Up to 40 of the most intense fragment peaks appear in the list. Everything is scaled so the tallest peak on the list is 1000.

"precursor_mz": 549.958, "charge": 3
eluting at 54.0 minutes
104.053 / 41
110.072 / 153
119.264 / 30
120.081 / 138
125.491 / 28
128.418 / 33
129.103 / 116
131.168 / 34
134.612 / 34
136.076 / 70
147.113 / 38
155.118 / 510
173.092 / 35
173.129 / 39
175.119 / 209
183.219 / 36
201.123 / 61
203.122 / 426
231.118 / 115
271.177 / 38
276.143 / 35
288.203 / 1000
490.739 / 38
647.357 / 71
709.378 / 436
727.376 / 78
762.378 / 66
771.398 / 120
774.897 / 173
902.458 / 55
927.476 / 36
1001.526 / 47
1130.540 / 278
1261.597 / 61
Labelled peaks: {"104.053": "imm(M)", "175.119": "y1", "203.122": "a2", "231.118": "b2", "271.177": "y2-NH3", "288.203": "y2", "647.357": "y5", "709.378": "y12²⁺", "762.378": "y6", "774.897": "y13²⁺"}
Candidate sequences:
#1 VMVSRAEIDMLDIR: 90%
Modifications: none | Molecular formula: C69H122N20O22S2 | Theoretical neutral mass: 1646.8484 Da | Matched intensity: 55% | Bond coverage: 6 of 13 | Neutral mass: 1646.852 Da

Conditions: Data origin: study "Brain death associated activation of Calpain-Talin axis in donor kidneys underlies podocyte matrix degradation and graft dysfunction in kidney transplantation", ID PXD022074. The sample originates from Homo sapiens. The sample: run type: fraction series; material: kidney cortex biopsy, pooled; fraction: gel slice 17. Proteolytic enzyme: trypsin. Acquisition instrument: Q Exactive HF.